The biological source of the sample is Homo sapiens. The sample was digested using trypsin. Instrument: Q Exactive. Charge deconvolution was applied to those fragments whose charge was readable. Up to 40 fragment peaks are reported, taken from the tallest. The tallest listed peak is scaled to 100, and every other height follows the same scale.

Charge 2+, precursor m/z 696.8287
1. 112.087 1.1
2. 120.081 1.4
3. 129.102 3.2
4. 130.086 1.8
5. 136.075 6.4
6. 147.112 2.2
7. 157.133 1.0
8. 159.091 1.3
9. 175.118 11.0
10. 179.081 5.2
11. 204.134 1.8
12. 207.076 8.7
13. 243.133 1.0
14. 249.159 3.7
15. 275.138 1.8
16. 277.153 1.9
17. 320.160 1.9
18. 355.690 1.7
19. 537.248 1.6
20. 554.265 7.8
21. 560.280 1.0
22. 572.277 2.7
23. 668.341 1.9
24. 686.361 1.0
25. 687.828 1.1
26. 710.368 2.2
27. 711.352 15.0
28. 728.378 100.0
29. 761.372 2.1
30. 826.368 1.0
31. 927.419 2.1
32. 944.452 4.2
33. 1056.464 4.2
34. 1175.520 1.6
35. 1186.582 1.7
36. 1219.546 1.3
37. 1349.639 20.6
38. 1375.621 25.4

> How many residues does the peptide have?
Number of residues: 11.

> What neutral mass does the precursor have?
The neutral mass is 1391.643 Da, from (m/z − 1.00728) × 2.

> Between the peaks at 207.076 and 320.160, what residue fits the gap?
The step is 113.084; leucine or isoleucine (L/I) has residue mass 113.084 and matches it.

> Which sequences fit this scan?
(+43.01)-YIETDPANRDR
Chance of being right: 0.90

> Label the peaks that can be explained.
ion	m/z
y1	175.118
y6	728.378
y8	944.452
y9²⁺	537.248
y10	1186.582
b1	207.076
b2	320.160
y6-H2O	710.368
y6-NH3	711.352
y6-H2O²⁺	355.690
y8-NH3	927.419
y9-NH3	1056.464
a1	179.081
p-H2O²⁺	687.828
internal-IE	243.133
internal-PANRD	554.265
R-NH3 immonium	112.087
Y immonium	136.075

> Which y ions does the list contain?
y1, y6, y8, y9 and y10.

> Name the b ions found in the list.
b1 and b2.

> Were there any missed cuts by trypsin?
Cleavage was missed after R9, for a total of 1.

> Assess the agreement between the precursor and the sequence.
The calculated value is m/z 696.8288, and the resulting error is -0.1 ppm.